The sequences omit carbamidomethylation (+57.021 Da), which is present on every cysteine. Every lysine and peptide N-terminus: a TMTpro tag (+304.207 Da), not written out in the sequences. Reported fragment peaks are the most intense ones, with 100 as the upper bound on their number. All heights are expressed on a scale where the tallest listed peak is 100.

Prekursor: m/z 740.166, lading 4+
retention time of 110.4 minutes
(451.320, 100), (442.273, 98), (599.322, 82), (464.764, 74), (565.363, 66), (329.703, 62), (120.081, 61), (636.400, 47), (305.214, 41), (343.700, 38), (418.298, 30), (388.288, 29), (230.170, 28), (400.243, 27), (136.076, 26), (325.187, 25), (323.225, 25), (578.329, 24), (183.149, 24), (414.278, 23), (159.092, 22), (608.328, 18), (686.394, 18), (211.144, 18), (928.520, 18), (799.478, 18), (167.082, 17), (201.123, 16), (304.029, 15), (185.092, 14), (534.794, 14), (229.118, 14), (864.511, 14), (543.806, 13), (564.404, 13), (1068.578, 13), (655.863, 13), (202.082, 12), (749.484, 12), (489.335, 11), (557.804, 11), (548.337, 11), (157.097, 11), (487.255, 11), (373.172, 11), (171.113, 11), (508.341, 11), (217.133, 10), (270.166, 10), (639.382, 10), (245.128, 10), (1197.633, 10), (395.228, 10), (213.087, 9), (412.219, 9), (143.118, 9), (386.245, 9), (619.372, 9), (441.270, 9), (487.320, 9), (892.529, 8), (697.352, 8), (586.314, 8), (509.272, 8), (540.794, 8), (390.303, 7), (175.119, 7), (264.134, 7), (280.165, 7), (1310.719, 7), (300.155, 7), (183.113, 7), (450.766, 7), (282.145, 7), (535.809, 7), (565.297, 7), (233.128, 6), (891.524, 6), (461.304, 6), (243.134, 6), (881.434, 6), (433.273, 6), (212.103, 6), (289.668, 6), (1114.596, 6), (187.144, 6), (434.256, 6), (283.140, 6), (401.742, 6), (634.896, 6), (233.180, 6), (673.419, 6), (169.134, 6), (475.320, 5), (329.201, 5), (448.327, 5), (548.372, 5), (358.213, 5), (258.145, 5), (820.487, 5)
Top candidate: HPFIEWTLPSPLNSGLDLANK
Reliability: 0.99
Competing matches: -
PTMs: only the fixed ones; Intensity explained: 67%; From protein: Sulfotransferase 1C1 (Sult1c1, P50237); Residues: 87-107; Neutral mass: 2956.635 Da; Residues whose order the peaks leave open: L8-L16
Interpreted peaks:
120.081,immonium F
143.118,int(GL-CO)
157.097,int(PS-CO)
159.092,immonium W
167.082,int(PS-H2O)
171.113,int(GL)
183.149,int(LP-CO)
185.092,int(PS)
201.123,int(LD-CO)
202.082,int(NS)
211.144,int(LP)
217.133,int(PF-CO)
229.118,int(LD)
243.134,int(IE)
245.128,int(PF)
258.145,int(SGL)
264.134,int(PSP-H2O)
270.166,b2++
282.145,int(PSP)
300.155,int(DLA)
305.214,cleaved tag
325.187,int(PLN)
343.700,b3++
358.213,int(PFI)
373.172,int(SGLD)
395.228,int(LPSP)
400.243,b4++
412.219,int(SPLN)
414.278,a1
442.273,b1
451.320,y1
464.764,b5++
487.255,int(PFIE)
509.272,int(PSPLN)
548.337,y2-NH3
557.804,b6++
565.363,y2
599.322,b7-H2O++
608.328,b7++
619.372,y3-NH3
636.400,y3
655.863,b8-H2O++
686.394,b3
749.484,y4
799.478,b4
864.511,y5
928.520,b5
1114.596,b6
1197.633,b7-H2O
1310.719,b8-H2O

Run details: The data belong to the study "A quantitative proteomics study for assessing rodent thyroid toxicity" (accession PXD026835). The sample is from Rattus norvegicus. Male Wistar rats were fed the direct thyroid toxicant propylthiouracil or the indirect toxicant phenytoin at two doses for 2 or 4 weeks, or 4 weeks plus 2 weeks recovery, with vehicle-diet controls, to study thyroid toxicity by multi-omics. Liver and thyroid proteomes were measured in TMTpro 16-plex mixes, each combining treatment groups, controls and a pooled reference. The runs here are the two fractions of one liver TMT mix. The sample: strain: Wistar (RjHan:WI), male; material: liver; fraction: 1. Proteolysis was carried out with trypsin. How were the spectra acquired? On Q Exactive HF, using HCD.